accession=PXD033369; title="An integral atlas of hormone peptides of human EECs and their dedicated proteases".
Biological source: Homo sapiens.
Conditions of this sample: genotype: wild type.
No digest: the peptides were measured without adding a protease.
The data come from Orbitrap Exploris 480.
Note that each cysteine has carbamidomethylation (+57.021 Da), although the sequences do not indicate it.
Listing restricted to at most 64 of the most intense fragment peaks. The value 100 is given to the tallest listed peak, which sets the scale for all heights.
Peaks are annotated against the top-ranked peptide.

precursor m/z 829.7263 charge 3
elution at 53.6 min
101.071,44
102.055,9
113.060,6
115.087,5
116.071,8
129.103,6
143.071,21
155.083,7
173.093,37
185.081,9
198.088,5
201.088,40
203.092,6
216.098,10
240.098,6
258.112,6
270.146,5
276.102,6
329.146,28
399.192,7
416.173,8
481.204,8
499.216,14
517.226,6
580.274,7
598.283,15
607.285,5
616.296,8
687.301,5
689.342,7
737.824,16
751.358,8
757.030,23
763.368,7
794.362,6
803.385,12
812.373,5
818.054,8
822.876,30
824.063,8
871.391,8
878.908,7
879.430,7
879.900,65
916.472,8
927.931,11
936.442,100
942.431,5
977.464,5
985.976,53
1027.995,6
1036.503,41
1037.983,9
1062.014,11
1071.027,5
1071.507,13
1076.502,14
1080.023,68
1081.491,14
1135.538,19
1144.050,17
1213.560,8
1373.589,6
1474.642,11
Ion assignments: y1 +P at 116.071, y2 +C at 276.102, y6 at 689.342, y7 +N at 803.385, y8 +I at 916.472, y9 +C at 1076.502, y10 +H at 1213.560, y10++ at 607.285, y11 +C at 1373.589, y11++ at 687.301, y12 +T at 1474.642, y12++ at 737.824, y13++ +I at 794.362, y14++ +G at 822.876, y15++ +N at 879.900, y16++ +I at 936.442, y17++ +V at 985.976, y18++ +T at 1036.503, y19++ +S at 1080.023, y20++ +Q at 1144.050, b2 +AE at 201.088, b3 +Q at 329.146, b5 +ST at 517.226, b6 +V at 616.296, y15-NH3++ at 871.391, y16-NH3++ at 927.931, y17-NH3++ at 977.464, y18-NH3++ at 1027.995, y19-NH3++ at 1071.507, y20-NH3++ at 1135.538, b5-H2O at 499.216, b6-H2O at 598.283, a2 at 173.093, internal QS-H2O at 198.088, internal QS at 216.098, internal EQ-H2O at 240.098, internal EQ at 258.112, immonium Q at 101.071, immonium E at 102.055
Match: AEQSTVINGITCHCINGRLSCP (0.99)
Mods: only the fixed ones
Elemental formula: C100H167N33O35S3
Mass error: +4.3 ppm
Bonds covered: 17 of 21
Protein's organism: Homo sapiens
Stretches of unproven order: A1-E2, G17-S20